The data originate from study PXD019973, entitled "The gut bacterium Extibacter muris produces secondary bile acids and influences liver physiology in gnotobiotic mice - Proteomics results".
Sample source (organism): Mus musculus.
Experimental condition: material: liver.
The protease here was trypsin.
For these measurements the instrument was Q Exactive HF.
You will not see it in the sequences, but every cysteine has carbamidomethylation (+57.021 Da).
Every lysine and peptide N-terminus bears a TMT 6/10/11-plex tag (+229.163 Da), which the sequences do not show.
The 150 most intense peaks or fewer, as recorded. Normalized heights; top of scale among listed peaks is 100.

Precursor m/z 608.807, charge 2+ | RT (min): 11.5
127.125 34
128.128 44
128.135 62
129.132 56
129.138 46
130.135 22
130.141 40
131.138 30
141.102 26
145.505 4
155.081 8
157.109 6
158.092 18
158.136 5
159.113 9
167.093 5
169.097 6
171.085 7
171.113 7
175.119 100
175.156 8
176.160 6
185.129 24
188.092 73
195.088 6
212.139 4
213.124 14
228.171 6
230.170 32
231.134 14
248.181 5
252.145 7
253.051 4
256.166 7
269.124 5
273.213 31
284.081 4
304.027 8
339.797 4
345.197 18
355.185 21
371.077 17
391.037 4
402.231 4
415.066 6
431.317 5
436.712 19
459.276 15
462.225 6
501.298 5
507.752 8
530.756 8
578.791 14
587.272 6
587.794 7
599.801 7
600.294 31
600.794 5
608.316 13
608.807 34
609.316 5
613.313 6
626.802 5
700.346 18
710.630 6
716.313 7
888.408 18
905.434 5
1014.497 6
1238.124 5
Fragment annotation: 175.119 y1 +R, 587.272 y5, 716.313 y6 +E, 436.712 y7 2+ +R, 345.197 b1 +D, 501.298 b2 +R, 905.434 b6, 157.109 y1-H2O, 158.092 y1-NH3, 613.313 b3-NH3, 700.346 b4-NH3, 888.408 b6-NH3, 599.801 parent-H2O 2+, 600.294 parent-NH3 2+, 608.807 parent 2+, 230.170 whole tag, 127.125 reporter ion, 128.128 reporter ion, 128.135 reporter ion, 129.132 reporter ion, 129.138 reporter ion, 130.135 reporter ion, 130.141 reporter ion, 131.138 reporter ion, 600.794 parent-NH3 2+ 13C
Call: DRESMGHR
Probability correct: 95%
PTMs: only the fixed ones
Formula: C45[13C]4H82N17[15N]O16S
Cleavages seen: 5 of 7
From protein: Heterogeneous nuclear ribonucleoprotein F (Hnrnpf, Q9Z2X1)
Organism: Mus musculus
Residues whose order the peaks leave open: S4-G6